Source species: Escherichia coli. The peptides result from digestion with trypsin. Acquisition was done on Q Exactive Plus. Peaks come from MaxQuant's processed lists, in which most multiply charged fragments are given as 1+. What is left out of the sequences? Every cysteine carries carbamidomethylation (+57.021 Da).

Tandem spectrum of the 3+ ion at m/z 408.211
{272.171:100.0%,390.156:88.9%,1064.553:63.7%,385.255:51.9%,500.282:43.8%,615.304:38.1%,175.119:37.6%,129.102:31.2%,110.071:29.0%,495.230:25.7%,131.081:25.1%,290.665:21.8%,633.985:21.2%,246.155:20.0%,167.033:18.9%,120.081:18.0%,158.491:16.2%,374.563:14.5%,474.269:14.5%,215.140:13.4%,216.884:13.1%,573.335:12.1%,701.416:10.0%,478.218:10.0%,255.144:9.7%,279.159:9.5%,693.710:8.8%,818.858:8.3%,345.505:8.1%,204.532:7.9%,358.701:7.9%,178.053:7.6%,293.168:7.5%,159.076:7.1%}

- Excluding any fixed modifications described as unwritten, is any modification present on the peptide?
  None to report.

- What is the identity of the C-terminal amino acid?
  Arginine [R].

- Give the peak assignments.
  175.119 is y1 +R, 272.171 is y2 +P, 385.255 is y3 +I, 500.282 is y4 +D, 615.304 is y5 +D, 495.230 is b5, 255.144 is y2-NH3, 131.081 is internal-SA-CO, 159.076 is internal-SA, 110.071 is imm(H)

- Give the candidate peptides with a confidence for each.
  AQHSALDDIPR
Estimated probability: 99%